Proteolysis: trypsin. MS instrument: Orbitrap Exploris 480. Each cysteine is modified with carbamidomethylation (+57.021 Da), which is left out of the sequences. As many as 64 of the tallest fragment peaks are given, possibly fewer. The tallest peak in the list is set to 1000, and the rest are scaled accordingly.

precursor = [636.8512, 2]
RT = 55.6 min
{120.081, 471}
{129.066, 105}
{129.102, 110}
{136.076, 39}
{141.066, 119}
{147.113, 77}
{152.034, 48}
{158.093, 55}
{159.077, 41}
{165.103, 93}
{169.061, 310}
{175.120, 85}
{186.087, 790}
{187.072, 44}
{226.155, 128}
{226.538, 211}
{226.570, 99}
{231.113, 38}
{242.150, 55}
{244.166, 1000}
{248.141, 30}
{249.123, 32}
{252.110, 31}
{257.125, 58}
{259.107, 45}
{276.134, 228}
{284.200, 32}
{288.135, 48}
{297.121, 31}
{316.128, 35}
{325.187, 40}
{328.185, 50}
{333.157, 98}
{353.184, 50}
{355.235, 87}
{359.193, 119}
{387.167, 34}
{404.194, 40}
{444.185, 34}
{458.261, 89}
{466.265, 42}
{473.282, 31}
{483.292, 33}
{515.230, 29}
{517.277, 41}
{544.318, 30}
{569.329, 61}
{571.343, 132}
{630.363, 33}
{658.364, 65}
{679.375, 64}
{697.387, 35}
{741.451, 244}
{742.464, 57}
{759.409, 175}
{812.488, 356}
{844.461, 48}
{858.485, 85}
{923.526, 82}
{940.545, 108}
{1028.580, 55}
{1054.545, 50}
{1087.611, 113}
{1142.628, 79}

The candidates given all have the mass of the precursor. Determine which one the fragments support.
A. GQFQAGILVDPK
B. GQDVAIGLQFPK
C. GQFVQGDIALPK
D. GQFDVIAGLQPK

(A)
Counting the matched b and y ions gives 11 for A, 5 for B, 7 for C and 7 for D.

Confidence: fairly confident, 85%
Also possible: GQFQAGIIVDPK - doubtful, 15%
Fragment ions for the first candidate: y1 147.113; y2 244.166; y3 359.193; y4 458.261; y5 571.343; y7 741.451; y8 812.488; y9 940.545; y10 1087.611; b2 186.087; b3 333.157; y1-18 129.102; y2-18 226.155; y9-17 923.526; b2-17 169.061; b3-17 316.128; b4-17 444.185; b5-17 515.230; a2 158.093; internal-AG 129.066; internal-AGI 242.150; internal-QF-28 248.141; internal-QAG 257.125; internal-QF 276.134; internal-LVD 328.185; internal-AGIL 355.235; internal-QFQ 404.194; immonium F 120.081